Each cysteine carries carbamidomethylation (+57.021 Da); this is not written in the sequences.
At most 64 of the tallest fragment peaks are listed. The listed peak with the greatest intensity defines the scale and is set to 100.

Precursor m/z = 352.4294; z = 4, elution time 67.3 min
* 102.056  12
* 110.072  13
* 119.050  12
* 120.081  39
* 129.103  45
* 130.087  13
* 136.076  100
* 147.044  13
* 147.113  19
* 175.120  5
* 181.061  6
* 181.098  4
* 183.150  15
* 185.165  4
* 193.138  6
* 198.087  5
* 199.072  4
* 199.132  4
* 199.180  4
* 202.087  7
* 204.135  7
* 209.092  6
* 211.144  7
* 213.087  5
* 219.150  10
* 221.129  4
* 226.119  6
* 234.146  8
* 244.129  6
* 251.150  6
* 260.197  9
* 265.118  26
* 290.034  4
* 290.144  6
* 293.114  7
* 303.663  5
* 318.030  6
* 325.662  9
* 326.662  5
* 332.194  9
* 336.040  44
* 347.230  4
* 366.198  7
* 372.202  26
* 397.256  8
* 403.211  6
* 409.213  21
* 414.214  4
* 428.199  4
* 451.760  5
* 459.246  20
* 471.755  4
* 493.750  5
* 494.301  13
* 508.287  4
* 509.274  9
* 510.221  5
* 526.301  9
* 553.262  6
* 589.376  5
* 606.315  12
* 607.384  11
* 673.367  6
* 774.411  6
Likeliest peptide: YEPDKTFEHLK
Certainty: 99%
Runners-up: none close
Modified residues: none | Formula: C65H95N15O20 | Precursor mass error: +0.5 ppm | Intensity explained: 52% | Cleavages seen: 9 of 10 | Species: Saccharomyces cerevisiae | Observed mass: 1405.688 Da | Order not fixed by the main ion series: Y1-E2
Fragment ions: 147.113: y1 | 260.197: y2 | 397.256: y3 | 199.132: y3²⁺ | 526.301: y4 | 673.367: y5 | 774.411: y6 | 451.760: y7²⁺ | 509.274: y8²⁺ | 372.202: y9³⁺ | 293.114: b2 | 129.103: y1-H2O | 130.087: y1-NH3 | 508.287: y4-H2O | 265.118: a2 | 213.087: internal PD | 244.129: internal DK | 251.150: internal HL | 102.056: immonium E | 110.072: immonium H | 120.081: immonium F | 136.076: immonium Y

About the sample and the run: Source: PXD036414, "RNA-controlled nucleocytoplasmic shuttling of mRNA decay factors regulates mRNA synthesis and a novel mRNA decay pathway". Derived from Saccharomyces cerevisiae. Recorded for this sample: treatment: anti-FLAG pull-down (bait Xrn1-FLAG); extract: SDS-PAGE in-gel tryptic digest. Digestion was done with trypsin. These are HCD spectra acquired on Q Exactive.